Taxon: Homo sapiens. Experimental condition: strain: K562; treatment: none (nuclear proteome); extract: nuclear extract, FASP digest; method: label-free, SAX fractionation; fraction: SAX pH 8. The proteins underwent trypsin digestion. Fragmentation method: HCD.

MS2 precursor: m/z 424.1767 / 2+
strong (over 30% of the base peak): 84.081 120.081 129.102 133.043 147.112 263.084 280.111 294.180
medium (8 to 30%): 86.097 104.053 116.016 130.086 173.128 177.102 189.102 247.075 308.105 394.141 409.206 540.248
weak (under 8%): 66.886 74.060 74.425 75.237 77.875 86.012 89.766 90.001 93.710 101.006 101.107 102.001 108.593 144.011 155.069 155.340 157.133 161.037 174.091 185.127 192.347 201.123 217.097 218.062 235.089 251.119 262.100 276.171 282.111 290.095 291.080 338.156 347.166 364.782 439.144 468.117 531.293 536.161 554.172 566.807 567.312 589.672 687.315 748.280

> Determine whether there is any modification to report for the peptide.
Yes. Modification entry: carbamidomethylation on C1.

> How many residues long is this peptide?
Residue count: 6.

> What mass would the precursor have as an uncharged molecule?
The calculation (m/z − 1.00728) × 2 returns 846.339 Da.

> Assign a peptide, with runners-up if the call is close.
{"C(cam)FMDFK": "firm"}

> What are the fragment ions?
- y1+ +K, 147.112
- y2+ +F, 294.180
- y3+ +D, 409.206
- y4+ +M, 540.248
- y5+ +F, 687.315
- b2+ +C(cam)F, 308.105
- b3+ +M, 439.144
- b4+ +D, 554.172
- y1-H2O+, 129.102
- y1-NH3+, 130.086
- y2-H2O+, 276.171
- b2-H2O+, 290.095
- b4-H2O+, 536.161
- a1+, 133.043
- a2+, 280.111
- internal MD, 247.075
- internal FMD, 394.141
- Imm-K-NH3, 84.081
- Imm-K, 101.107
- Imm-M, 104.053
- Imm-F, 120.081

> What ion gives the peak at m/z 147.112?
m/z 147.112 is assigned as y1+, that is, the last residue (K), charge 1+.